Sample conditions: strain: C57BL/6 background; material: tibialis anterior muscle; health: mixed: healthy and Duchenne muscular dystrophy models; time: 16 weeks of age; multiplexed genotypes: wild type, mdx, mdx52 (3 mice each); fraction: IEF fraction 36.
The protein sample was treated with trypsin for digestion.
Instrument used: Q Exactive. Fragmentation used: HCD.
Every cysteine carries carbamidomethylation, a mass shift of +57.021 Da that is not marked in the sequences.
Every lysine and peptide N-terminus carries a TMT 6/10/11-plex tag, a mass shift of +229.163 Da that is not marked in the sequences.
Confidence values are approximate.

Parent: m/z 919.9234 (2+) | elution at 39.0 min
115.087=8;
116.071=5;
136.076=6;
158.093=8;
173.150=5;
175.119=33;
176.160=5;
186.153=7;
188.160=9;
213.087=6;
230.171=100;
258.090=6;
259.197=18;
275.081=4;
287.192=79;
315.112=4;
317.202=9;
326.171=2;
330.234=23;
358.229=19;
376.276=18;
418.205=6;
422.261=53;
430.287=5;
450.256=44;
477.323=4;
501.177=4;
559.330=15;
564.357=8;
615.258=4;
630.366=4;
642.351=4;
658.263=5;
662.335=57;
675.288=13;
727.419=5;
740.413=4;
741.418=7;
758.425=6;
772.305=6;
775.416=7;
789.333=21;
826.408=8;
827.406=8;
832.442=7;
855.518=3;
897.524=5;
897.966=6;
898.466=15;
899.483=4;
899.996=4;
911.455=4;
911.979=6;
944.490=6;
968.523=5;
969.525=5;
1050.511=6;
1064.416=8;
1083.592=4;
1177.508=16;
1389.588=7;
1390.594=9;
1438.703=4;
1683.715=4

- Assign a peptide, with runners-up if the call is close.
  GYPDIGW[+31.9898]NPCGGER (90%)

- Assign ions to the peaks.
  cleaved tag (230.171); b1+ (287.192); b4+ (662.335); a2+ (422.261); b2+ (450.256); y1+ (175.119); y7+ (789.333); a1+ (259.197); y10+ (1177.508); y6+ (675.288); y12+ M+1 (1390.594); y9+ (1064.416); y1-NH3+ (158.093); y12+ (1389.588); b5+ (775.416); b6+ (832.442); PD internal (213.087); PC internal (258.090); immonium Y (136.076); y7-NH3+ (772.305); y4+ (418.205); b7+ (1050.511); y6-NH3+ (658.263); PCG internal (315.112); PCGGE internal (501.177); CGG internal (275.081); PDI internal (326.171)